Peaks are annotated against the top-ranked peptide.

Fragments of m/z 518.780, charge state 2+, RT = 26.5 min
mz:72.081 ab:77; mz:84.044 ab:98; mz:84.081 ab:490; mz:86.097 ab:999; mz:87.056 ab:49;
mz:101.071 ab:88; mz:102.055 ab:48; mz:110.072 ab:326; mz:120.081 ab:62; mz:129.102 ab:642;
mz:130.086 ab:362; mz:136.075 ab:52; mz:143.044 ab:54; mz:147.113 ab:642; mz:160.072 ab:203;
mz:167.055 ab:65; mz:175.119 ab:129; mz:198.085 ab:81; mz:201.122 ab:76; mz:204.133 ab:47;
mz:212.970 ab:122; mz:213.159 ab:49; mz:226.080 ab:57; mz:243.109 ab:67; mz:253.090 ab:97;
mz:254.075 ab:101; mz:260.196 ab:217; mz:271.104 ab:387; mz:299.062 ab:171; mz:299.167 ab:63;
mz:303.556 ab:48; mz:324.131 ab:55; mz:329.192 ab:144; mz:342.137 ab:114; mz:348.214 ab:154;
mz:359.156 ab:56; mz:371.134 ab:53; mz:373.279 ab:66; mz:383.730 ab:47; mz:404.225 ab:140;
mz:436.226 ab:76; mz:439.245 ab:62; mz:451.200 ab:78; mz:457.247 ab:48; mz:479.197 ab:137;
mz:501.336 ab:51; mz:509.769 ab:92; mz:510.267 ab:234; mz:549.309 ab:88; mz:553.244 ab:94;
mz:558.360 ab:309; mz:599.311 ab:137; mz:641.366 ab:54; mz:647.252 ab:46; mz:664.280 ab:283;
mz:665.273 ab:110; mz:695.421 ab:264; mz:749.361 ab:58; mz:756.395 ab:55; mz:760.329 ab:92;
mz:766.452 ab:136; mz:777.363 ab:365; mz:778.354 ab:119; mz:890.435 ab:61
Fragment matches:
147.11  y1
260.20  y2
373.28  y3
501.34  y4
558.36  y5
695.42  y6
348.21  y6²⁺
766.45  y7
383.73  y7²⁺
143.04  b1
271.10  b2
342.14  b3
479.20  b4
664.28  b6
777.36  b7
890.44  b8
129.10  y1-H2O
130.09  y1-NH3
439.25  y8-NH3²⁺
253.09  b2-H2O
254.08  b2-NH3
324.13  b3-H2O
647.25  b6-NH3
760.33  b7-NH3
243.11  a2
451.20  a4
749.36  a7
509.77  precursor-H2O²⁺
510.27  precursor-NH3²⁺
436.23  HGQL internal
84.04  imm(Q-NH3)
84.08  imm(K-NH3)
86.10  imm(L/I)
87.06  imm(N)
101.07  imm(Q)
110.07  imm(H)
Candidates, best first:
1) [Formyl]-NQAHGQLLK | 0.80

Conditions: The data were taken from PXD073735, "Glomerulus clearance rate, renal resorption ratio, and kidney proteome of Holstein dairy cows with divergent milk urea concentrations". organism=Bos taurus. Sample details: strain: German Holstein; material: kidney cortex and medulla; medium: total mixed ration, 15% crude protein. The sample was digested using trypsin. MS instrument: Q Exactive HF.